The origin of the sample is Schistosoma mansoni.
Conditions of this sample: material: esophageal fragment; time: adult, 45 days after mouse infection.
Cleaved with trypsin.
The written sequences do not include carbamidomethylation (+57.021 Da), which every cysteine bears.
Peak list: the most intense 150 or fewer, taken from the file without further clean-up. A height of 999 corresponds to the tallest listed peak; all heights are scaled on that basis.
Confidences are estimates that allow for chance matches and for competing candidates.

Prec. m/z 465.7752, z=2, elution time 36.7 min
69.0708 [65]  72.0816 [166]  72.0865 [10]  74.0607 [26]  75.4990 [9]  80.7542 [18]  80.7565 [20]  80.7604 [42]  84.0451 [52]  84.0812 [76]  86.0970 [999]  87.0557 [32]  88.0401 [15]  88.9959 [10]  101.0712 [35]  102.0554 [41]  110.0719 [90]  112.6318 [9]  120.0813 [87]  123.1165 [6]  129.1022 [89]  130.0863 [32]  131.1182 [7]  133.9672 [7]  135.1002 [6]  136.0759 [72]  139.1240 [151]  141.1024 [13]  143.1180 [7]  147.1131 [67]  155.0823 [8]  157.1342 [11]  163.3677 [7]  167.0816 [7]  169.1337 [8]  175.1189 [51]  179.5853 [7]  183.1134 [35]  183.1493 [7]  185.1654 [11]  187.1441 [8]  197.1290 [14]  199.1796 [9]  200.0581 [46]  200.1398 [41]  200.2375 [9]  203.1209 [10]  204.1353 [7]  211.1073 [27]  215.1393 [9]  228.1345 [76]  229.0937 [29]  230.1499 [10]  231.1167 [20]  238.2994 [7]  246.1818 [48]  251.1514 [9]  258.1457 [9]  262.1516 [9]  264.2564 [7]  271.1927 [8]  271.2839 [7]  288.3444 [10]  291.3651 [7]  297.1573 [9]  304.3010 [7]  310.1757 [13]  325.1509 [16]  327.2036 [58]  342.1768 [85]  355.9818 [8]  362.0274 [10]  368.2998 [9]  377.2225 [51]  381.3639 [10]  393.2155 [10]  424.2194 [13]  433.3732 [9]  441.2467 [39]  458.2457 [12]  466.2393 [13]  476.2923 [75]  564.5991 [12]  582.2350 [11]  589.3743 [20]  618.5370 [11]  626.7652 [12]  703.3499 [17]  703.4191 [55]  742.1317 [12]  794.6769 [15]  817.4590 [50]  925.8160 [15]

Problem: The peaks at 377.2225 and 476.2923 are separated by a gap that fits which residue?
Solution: Observed 99.0698, residue mass 99.0684, matched to valine (V).

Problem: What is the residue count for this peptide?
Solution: Residue count: 8.

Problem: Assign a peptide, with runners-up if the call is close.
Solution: INNIVMVK (0.99)

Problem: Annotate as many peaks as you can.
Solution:
ion	m/z
Imm-V	72.0816
Imm-K-NH3	84.0812
Imm-L/I	86.0970
Imm-N	87.0557
y1-H2O	129.1022
y1-NH3	130.0863
y1	147.1131
a2	200.1398
int(VM-CO)	203.1209
b2-NH3	211.1073
b2	228.1345
int(NN)	229.0937
int(VM)	231.1167
y2	246.1818
b3-NH3	325.1509
int(NIV)	327.2036
b3	342.1768
y3	377.2225
int(NNIV)	441.2467
int(NIVM)	458.2457
y4	476.2923
y5	589.3743
y6	703.4191
y7	817.4590

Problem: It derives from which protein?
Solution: U1 small nuclear ribonucleoprotein 70 kDa (G4VEH2), residues 127 to 134 (shared; other genes: 1).

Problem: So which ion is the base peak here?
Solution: That's Imm-L/I at m/z 86.0970, in other words the immonium ion of leucine or isoleucine.